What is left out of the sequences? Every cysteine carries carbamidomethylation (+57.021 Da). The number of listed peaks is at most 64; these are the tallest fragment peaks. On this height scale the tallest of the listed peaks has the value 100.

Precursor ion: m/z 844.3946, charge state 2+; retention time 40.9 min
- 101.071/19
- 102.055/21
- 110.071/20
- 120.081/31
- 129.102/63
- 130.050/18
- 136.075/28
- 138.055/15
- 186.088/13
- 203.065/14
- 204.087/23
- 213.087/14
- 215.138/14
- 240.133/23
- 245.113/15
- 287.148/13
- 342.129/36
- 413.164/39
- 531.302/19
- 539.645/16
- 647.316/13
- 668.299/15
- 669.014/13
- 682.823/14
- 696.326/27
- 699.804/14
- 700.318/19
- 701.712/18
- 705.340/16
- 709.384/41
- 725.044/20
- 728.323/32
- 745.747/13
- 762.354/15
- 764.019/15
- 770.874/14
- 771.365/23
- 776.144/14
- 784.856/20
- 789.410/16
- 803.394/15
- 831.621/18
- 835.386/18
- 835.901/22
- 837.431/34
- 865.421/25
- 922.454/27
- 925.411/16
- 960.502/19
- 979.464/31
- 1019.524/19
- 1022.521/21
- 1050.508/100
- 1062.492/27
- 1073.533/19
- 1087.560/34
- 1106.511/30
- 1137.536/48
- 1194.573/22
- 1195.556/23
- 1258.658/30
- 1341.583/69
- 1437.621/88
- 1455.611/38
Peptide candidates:
- FRGGLGGGYGGASGM[Oxidation]GGIT (confidence 99%)
PTMs: oxidation on M15
Theoretical neutral mass: 1686.7784 Da
Precursor mass error: -2.2 ppm
Backbone bonds with an ion: 12 of 18
Source protein: Keratin, type II cytoskeletal 8 (KRT8, P05787)
Protein's organism: Homo sapiens
Observed mass: 1686.775 Da
Order not fixed by the main ion series: R2-L5, G6-Y9
Matched peaks: 102.06 [y1-18]; 120.08 [imm. F]; 136.08 [imm. Y]; 186.09 [internal-GGA]; 215.14 [y2-18]; 287.15 [b2-17]; 531.30 [b5]; 699.80 [b16^2+]; 728.32 [b17^2+]; 762.35 [y18-17^2+]; 770.87 [y18^2+]; 784.86 [b18^2+]; 835.39 [parent-18^2+]; 837.43 [a9]; 865.42 [b9]; 922.45 [b10]; 979.46 [b11]; 1050.51 [b12]; 1137.54 [b13]; 1194.57 [b14]; 1341.58 [b15]; 1437.62 [b17-18]; 1455.61 [b17]

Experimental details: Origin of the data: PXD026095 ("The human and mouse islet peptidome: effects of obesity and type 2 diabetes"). Species in the dataset: Homo sapiens and Mus musculus. These are peptides measured without any protease digest. Spectra were acquired on Q Exactive.